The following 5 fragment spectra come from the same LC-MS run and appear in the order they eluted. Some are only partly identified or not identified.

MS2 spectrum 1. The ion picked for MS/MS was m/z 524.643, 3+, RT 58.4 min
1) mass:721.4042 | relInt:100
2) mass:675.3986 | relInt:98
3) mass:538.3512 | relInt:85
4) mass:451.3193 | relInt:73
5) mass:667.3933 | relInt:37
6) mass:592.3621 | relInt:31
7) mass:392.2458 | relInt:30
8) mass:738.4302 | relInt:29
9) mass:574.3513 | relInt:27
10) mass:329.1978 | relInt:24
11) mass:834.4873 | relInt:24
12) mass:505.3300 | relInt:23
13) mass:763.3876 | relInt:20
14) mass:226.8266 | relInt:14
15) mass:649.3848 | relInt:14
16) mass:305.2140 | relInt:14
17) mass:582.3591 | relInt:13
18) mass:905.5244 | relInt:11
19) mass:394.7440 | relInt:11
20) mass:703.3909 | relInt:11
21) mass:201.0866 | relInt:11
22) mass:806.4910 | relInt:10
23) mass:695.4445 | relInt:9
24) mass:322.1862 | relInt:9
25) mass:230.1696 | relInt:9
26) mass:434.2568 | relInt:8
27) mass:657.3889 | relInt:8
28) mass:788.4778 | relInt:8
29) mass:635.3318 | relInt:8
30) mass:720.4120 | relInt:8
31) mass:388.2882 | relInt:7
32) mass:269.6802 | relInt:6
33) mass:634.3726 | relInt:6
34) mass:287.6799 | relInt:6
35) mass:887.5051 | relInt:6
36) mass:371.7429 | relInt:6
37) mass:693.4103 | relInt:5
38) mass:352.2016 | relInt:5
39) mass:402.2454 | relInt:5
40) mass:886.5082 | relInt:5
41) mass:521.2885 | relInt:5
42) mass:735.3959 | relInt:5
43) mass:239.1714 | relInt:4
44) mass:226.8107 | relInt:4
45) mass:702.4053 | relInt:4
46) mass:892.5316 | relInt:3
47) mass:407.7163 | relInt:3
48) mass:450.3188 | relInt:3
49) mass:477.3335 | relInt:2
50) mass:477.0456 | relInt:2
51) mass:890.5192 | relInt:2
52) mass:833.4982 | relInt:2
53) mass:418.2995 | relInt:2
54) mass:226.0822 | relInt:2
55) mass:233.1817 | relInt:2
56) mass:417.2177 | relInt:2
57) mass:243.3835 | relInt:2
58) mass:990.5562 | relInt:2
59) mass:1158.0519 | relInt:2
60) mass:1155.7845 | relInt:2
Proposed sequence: (+304.21)-SIST(+27.99)IAESK(+304.21)
Certainty: probable, 85%
Other contenders: something else, unlikely, 15%
Annotation: 451.3193: y1 +K(+304.21) | 538.3512: y2 +S | 269.6802: y2²⁺ | 667.3933: y3 +E | 738.4302: y4 +A | 392.2458: b1 +(+304.21)-S | 505.3300: b2 +I | 592.3621: b3 +S | 721.4042: b4 +T(+27.99) | 834.4873: b5 +I | 905.5244: b6 +A | 649.3848: y3-H2O | 833.4982: y5-H2O | 574.3513: b3-H2O | 703.3909: b4-H2O | 477.3335: a2 | 693.4103: a4 | 806.4910: a5 | 201.0866: int. AE | 305.2140: cleaved tag

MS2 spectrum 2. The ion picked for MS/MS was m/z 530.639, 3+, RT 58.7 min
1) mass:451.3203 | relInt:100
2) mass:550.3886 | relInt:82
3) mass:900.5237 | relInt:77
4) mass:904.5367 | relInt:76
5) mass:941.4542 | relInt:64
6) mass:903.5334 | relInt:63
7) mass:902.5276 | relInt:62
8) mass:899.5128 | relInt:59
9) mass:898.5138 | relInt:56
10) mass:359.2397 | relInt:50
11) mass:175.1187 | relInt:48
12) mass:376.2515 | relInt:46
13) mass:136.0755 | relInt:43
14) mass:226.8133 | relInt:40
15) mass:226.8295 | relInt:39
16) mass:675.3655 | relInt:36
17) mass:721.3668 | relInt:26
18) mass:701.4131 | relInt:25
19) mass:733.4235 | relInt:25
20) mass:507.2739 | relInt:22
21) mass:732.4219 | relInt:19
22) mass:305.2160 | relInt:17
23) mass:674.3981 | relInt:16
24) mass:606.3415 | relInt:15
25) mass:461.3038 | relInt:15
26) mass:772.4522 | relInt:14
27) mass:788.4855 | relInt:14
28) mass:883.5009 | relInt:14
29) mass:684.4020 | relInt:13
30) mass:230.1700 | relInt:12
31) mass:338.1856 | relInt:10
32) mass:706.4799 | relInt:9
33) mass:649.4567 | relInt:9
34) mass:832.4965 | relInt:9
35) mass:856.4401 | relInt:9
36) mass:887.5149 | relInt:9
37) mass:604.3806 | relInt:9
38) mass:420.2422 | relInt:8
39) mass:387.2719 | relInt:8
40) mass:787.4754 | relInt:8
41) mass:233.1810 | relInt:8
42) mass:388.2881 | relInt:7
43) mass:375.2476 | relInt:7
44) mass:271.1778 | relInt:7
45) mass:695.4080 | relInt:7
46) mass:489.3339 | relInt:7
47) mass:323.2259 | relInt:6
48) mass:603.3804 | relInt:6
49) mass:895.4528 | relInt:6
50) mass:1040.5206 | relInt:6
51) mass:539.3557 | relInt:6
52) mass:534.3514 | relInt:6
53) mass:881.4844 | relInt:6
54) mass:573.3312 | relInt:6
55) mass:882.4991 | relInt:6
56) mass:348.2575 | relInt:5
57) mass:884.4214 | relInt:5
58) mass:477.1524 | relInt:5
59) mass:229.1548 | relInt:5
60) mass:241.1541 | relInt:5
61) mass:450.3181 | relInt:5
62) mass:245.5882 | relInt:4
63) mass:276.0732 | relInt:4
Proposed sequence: (+304.21)-DSVS(+27.99)YGVVK(+304.21)
Certainty: probable, 85%
Other contenders: something else, unlikely, 15%
Annotation: 451.3203: y1 +K(+304.21) | 550.3886: y2 +V | 649.4567: y3 +V | 706.4799: y4 +G | 420.2422: b1 +(+304.21)-D | 507.2739: b2 +S | 606.3415: b3 +V | 721.3668: b4 +S(+27.99) | 941.4542: b6 +YG | 1040.5206: b7 +V | 136.0755: immonium Y | 305.2160: cleaved tag

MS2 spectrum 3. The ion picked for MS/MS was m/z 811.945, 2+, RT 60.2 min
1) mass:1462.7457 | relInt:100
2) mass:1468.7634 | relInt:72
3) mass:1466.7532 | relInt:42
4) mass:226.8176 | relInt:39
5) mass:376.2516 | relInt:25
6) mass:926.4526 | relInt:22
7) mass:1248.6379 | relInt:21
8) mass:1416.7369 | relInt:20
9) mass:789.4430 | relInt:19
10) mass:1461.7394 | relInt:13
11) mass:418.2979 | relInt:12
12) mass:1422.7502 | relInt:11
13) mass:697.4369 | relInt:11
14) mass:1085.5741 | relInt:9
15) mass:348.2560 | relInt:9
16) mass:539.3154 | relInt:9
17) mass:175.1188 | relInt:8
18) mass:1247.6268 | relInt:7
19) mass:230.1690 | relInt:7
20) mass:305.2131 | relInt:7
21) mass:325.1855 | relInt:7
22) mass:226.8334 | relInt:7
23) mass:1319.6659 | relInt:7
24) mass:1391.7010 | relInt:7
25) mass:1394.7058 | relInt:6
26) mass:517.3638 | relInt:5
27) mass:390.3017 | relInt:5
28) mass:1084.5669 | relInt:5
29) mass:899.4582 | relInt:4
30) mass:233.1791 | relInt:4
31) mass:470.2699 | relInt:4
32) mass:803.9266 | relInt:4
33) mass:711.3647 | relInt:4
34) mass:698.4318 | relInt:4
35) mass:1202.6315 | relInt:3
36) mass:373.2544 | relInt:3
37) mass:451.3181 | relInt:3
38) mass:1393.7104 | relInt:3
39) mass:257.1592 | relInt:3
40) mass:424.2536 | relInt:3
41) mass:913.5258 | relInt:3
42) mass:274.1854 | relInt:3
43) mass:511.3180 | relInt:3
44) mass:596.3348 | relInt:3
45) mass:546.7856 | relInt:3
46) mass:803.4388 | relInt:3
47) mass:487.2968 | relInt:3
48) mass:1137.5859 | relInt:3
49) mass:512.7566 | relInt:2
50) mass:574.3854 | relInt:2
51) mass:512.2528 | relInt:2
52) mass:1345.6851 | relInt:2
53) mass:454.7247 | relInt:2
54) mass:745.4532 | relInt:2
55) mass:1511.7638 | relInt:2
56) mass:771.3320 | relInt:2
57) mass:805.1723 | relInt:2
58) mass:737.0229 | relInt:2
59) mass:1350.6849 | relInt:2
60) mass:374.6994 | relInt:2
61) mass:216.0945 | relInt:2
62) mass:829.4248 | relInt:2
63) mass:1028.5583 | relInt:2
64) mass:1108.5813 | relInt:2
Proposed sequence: (+304.21)-AYGS(+27.99)TNPINVVR
Certainty: probable, 85%
Other contenders: something else, unlikely, 15%
Annotation: 175.1188: y1 +R | 274.1854: y2 +V | 373.2544: y3 +V | 487.2968: y4 +N | 697.4369: y6 +PI | 1084.5669: y10 | 1247.6268: y11 +Y | 376.2516: b1 +(+304.21)-A | 539.3154: b2 +Y | 596.3348: b3 +G | 711.3647: b4 +S(+27.99) | 926.4526: b6 +TN | 257.1592: y2-NH3 | 470.2699: y4-NH3 | 348.2560: a1 | 511.3180: a2 | 803.4388: p-NH3²⁺ | 325.1855: int. NPI | 424.2536: int. PINV | 305.2131: cleaved tag

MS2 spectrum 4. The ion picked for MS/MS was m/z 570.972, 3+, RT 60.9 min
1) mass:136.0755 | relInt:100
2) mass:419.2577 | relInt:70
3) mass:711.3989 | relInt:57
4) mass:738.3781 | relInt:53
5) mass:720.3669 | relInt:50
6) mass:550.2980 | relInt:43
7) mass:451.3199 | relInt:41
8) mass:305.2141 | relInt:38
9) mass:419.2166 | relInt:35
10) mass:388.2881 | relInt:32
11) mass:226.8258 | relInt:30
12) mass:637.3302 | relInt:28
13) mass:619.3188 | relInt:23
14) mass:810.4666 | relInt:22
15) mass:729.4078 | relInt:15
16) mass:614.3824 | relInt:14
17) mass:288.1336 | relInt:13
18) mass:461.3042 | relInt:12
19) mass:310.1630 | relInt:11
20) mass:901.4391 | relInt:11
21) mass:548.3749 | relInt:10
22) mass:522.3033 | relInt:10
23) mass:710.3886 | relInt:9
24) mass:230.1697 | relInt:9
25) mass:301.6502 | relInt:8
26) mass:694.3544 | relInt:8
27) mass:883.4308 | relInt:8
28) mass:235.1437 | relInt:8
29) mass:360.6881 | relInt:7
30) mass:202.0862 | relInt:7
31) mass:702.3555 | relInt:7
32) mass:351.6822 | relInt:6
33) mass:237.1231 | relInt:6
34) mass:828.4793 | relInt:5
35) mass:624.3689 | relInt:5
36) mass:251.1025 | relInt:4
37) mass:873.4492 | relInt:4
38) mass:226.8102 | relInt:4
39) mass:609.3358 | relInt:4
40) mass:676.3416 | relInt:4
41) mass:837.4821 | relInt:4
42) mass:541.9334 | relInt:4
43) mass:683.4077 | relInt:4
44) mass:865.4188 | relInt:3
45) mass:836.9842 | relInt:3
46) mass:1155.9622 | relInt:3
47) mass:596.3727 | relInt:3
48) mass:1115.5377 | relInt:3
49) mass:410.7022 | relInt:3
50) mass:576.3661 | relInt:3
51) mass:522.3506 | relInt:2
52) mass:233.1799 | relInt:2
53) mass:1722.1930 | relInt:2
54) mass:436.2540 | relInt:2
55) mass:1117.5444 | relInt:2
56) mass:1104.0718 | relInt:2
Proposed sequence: no reliable match

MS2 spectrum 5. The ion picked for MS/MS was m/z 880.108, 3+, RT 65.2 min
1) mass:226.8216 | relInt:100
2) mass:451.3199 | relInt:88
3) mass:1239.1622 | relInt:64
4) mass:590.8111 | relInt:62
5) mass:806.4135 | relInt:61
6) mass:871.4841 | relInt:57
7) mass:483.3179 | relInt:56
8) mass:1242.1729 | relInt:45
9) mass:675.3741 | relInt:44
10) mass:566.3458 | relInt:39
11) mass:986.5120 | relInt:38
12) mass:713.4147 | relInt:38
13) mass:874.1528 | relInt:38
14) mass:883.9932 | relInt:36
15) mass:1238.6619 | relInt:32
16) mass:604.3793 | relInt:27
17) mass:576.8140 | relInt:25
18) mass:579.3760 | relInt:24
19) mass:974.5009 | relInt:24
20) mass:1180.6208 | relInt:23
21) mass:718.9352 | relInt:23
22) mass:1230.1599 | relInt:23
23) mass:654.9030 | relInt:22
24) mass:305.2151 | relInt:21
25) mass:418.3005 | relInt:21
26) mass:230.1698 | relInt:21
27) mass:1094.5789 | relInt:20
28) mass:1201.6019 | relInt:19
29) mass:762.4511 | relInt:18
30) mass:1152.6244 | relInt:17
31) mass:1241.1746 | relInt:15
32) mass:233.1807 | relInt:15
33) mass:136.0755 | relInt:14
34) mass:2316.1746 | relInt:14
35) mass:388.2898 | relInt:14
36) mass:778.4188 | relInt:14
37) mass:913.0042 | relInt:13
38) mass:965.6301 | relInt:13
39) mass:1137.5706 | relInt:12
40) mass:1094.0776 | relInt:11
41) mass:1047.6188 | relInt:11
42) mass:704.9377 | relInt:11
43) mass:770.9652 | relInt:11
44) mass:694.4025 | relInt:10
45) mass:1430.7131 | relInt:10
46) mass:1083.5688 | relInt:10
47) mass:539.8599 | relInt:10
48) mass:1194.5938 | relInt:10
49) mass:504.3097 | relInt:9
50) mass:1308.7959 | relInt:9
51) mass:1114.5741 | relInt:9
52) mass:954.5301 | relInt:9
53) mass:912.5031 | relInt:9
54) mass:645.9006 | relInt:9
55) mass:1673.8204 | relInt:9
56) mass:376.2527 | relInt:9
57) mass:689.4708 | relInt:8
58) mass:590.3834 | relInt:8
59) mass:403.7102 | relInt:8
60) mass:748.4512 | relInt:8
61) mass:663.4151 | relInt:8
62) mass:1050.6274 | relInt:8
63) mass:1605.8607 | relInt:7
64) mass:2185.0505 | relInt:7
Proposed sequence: (+304.21)-AQGNMPAYGYTPPYT(+27.99)DGAK(+304.21)
Certainty: probable, 85%
Other contenders: something else, unlikely, 15%
Annotation: 451.3199: y1 +K(+304.21) | 579.3760: y3 +GA | 694.4025: y4 +D | 986.5120: y6 +YT(+27.99) | 1083.5688: y7 +P | 1180.6208: y8 +P | 590.8111: y8²⁺ | 376.2527: b1 +(+304.21)-A | 504.3097: b2 +Q | 675.3741: b4 +GN | 806.4135: b5 +M | 974.5009: b7 +PA | 1137.5706: b8 +Y | 1194.5938: b9 +G | 403.7102: y5-NH3²⁺ | 778.4188: a5 | 136.0755: immonium Y | 305.2151: cleaved tag

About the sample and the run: Proteolysis: trypsin. Note that the instrument was Orbitrap Fusion Lumos.